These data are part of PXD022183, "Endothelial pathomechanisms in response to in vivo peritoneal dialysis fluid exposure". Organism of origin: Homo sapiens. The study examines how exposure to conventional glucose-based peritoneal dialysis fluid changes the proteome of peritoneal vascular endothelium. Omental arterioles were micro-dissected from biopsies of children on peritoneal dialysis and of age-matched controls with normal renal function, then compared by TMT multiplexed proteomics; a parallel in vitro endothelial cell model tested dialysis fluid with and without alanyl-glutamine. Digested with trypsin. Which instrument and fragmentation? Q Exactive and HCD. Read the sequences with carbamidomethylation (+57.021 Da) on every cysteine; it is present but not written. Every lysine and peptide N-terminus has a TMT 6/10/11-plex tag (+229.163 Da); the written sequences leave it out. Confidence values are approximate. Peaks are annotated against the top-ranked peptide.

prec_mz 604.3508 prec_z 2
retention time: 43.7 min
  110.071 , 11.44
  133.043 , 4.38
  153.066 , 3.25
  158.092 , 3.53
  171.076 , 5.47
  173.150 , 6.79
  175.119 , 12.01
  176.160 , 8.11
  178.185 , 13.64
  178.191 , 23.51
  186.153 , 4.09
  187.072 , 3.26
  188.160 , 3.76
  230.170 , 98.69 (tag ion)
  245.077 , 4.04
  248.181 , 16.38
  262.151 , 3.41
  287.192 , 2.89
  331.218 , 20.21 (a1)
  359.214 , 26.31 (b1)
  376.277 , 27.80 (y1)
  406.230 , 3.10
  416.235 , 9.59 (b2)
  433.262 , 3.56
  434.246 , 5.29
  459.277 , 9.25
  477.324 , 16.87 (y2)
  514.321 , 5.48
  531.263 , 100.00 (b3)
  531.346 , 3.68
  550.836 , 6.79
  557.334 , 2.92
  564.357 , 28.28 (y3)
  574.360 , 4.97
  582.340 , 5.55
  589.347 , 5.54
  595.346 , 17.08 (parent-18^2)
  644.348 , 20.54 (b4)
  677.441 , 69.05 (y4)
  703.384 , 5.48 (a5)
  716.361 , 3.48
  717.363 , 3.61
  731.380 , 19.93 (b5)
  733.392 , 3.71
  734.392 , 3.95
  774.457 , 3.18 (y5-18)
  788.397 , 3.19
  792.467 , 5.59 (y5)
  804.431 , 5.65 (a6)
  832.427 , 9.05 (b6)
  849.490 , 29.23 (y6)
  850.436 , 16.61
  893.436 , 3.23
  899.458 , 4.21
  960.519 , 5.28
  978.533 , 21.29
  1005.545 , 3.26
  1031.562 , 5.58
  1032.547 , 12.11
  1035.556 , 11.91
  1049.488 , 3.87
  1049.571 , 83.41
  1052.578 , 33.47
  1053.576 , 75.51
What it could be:
#1 EGDLSTK | 0.99
PTMs: only the fixed ones
Formula: C46[13C]8H92N10[15N]2O18
Precursor error: +0.7 ppm
Bonds covered: 6 of 6
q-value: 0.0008
Protein: Protein-glutamine gamma-glutamyltransferase 2 (TGM2, P21980)
Residues: 381-387
Precursor neutral mass: 1206.687 Da
Stretches of unproven order: none